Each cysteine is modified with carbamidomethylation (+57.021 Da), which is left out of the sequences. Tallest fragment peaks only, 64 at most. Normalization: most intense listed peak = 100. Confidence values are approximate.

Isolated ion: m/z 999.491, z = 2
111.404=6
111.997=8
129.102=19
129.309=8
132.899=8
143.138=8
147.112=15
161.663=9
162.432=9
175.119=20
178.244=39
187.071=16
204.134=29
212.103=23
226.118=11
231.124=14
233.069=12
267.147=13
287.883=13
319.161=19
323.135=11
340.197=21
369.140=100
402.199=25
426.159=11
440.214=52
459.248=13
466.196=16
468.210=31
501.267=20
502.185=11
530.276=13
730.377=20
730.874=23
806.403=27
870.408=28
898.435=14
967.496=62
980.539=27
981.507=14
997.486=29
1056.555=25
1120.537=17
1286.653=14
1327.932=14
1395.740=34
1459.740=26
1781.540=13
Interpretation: [Gln->pyro-Glu]-QAADVAPNKHISAFVM[Oxidation]DGK, probability 99%
PTMs: cyclisation to pyroglutamate on the N-terminus and oxidation on M16; Chemical formula: C87H136N24O28S; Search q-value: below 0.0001; Stretches of unproven order: Q1-D4, P7-K9, H10-I11, S12-A13, F14-V15
Peaks accounted for:
129.102	y1-H2O
147.112	y1
204.134	y2
226.118	a3
319.161	y3
340.197	int(PNK)
369.140	b4
402.199	y4-CH4SO
440.214	a5
466.196	y4
468.210	b5
501.267	y5-CH4SO
730.377	y13²⁺
730.874	y13²⁺ M+1
806.403	y8-CH4SO
870.408	y8
967.496	precursor-CH4SO²⁺
997.486	b10-H2O
1056.555	y10-CH4SO
1120.537	y10
1286.653	b13
1395.740	y13-CH4SO
1459.740	y13

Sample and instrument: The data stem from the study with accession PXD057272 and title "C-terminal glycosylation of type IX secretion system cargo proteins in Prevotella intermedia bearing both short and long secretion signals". Taxon: Prevotella intermedia ATCC 25611 = DSM 20706. The sample: strain: ATCC 25611; medium: brain-heart infusion and tryptic soy broth with hemin, vitamin K and cysteine; time: 24 h growth. Protease for the digest: trypsin. The peptides were measured on Orbitrap Fusion Lumos.